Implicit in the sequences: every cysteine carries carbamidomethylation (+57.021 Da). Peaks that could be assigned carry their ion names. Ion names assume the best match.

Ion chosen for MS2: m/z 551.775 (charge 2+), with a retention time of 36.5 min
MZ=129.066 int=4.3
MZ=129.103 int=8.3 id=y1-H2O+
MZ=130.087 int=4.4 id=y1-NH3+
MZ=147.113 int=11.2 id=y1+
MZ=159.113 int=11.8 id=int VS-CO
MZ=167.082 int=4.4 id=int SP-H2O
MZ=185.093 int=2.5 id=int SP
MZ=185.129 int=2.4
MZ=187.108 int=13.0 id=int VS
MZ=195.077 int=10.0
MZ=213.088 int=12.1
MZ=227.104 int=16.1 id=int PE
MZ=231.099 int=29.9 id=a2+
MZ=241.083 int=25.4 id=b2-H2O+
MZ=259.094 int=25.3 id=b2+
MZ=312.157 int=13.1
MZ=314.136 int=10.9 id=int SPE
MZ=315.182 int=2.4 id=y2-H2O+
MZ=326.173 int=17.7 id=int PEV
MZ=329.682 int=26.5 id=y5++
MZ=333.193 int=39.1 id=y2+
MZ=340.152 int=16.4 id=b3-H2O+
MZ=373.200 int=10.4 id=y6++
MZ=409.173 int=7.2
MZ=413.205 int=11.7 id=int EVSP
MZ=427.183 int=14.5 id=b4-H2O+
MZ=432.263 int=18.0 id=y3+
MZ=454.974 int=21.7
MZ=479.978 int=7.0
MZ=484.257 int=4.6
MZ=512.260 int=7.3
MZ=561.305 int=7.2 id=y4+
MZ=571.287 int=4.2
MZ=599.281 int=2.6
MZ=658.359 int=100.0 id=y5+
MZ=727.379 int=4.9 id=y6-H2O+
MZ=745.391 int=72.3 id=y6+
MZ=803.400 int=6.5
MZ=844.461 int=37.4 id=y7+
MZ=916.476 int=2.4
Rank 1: Q(+0.98)EVSPEVWK
ID confidence: high
Formula: C50H75N11O17
Theoretical neutral mass: 1101.5342 Da
Residues whose order the peaks leave open: Q1-E2

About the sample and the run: Species: Homo sapiens. Acquired with HCD fragmentation.